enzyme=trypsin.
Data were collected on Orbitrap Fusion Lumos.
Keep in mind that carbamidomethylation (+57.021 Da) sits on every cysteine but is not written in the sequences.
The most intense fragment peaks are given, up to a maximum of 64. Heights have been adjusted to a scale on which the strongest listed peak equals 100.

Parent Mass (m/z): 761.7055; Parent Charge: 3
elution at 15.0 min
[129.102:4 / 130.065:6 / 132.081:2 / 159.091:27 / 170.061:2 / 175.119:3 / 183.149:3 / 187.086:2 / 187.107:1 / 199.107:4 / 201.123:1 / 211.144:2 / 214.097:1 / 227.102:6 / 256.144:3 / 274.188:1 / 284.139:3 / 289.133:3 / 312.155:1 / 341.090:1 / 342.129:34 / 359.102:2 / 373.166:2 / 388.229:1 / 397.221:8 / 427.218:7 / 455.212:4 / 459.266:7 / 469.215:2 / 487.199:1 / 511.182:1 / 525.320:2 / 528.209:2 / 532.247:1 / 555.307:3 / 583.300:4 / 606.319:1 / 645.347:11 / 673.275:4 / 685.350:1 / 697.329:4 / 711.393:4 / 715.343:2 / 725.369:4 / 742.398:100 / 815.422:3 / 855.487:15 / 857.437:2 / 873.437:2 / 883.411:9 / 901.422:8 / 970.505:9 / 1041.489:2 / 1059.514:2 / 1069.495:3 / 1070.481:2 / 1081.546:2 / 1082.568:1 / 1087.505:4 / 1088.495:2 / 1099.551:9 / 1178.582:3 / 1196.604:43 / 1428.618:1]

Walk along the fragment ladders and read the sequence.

Precursor record: m/z 761.7055 | charge 3+ | neutral mass 2282.095 Da.

y series, C-terminal end first, starting from the mass of water plus a proton (19.018):
y1 175.119: +156.101 = R
y2 274.188: +99.069 = V
y3 388.229: +114.041 = N
y4 459.266: +71.037 = A
y5 645.347: +186.081 = W
y6 742.398: +97.051 = P
y7 855.487: +113.089 = L/I
y8 970.505: +115.018 = D
y9 1099.551: +129.046 = E
y10 1196.604: +97.053 = P
MH+ minus the last y ion: 1086.50 = an unassigned stretch

Starting from a proton (1.007), the b series reads from the N-terminus:
b 715.343: +714.336 = an unassigned stretch
b 901.422: +186.079 = W
b 1087.505: +186.083 = W
b 1428.618: +341.113 = an unassigned stretch

Together the steps give [714.336 Da]WWPEDLPWANVR, with each open stretch written as its mass. L is written for L/I.

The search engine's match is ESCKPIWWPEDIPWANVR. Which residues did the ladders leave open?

The gap of 714.336 is ESC(cam)KPI, calculated 714.337.
Total: 2282.094 Da calculated, 2282.095 Da from the precursor.

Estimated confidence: secure, 99%
Fragment annotation: [(159.091, "imm W"), (175.119, "y(1)"), (183.149, "PI-CO internal"), (199.107, "PE-CO internal"), (211.144, "PI internal"), (227.102, "PE internal"), (256.144, "WP-CO internal"), (274.188, "y(2)"), (284.139, "WP internal"), (289.133, "CK internal"), (342.129, "PED internal"), (359.102, "b(3)-H2O"), (373.166, "WW internal"), (388.229, "y(3)"), (397.221, "PIW internal"), (455.212, "PEDI internal"), (459.266, "y(4)"), (469.215, "PWAN internal"), (487.199, "b(4)-H2O"), (525.320, "KPIW internal"), (528.209, "WPED internal"), (583.300, "PIWW internal"), (645.347, "y(5)"), (697.329, "b(6)-H2O"), (715.343, "b(6)"), (725.369, "y(6)-NH3"), (742.398, "y(6)"), (855.487, "y(7)"), (883.411, "b(7)-H2O"), (901.422, "b(7)"), (970.505, "y(8)"), (1069.495, "b(8)-H2O"), (1070.481, "b(8)-NH3"), (1081.546, "y(9)-H2O"), (1087.505, "b(8)"), (1099.551, "y(9)"), (1178.582, "y(10)-H2O"), (1196.604, "y(10)"), (1428.618, "b(11)")]